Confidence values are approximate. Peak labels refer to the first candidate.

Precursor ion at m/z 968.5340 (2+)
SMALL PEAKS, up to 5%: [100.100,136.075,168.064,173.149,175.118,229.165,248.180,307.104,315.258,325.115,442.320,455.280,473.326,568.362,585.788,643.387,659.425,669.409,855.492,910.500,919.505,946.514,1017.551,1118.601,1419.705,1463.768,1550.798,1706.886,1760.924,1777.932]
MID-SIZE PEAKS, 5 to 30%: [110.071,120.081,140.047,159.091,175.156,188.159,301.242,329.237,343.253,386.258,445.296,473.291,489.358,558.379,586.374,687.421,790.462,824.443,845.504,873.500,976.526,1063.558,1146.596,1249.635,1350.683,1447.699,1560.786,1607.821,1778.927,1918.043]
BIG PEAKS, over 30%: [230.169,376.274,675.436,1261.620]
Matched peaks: y1 +K[TMT6plex] (376.274); y2 +I (489.358); y3 +W (675.436); y4 +D (790.462); y5 +E (919.505); y6 +G (976.526); y7 +S (1063.558); y8 +W (1249.635); y9 +T (1350.683); y10 +I (1463.768); y11 +S (1550.798); y12 +G (1607.821); b1 +[TMT6plex]-V (329.237); b2 +G (386.258); b3 +S (473.291); b4 +I (586.374); b5 +T (687.421); b6 +W (873.500); b8 +SG (1017.551); b9 +E (1146.596); b10 +D (1261.620); b11 +W (1447.699); b12 +I (1560.786); b3-H2O (455.280); b4-H2O (568.362); b5-H2O (669.409); b6-H2O (855.492); a1 (301.242); a3 (445.296); a4 (558.379); a5 (659.425); a6 (845.504); a9 (1118.601); a11 (1419.705); imm W (159.091); tag ion (230.169)
Potential peptides:
#1 [TMT6plex]-VGSITWSGEDWIK[TMT6plex] | secure
PTMs: a TMT 6/10/11-plex tag on the N-terminus and a TMT 6/10/11-plex tag on K13
Monoisotopic mass: 1935.0508 Da
Precursor error: +1.4 ppm
Backbone bonds with an ion: 12 of 12
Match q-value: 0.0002
Protein's organism: Nematostella vectensis
Neutral mass: 1935.053 Da

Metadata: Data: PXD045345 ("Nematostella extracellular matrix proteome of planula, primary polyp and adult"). The specimen is from Nematostella vectensis. The sample: material: decellularized mesoglea (extracellular matrix). Enzyme used for proteolysis: trypsin. The spectra were recorded on Q Exactive.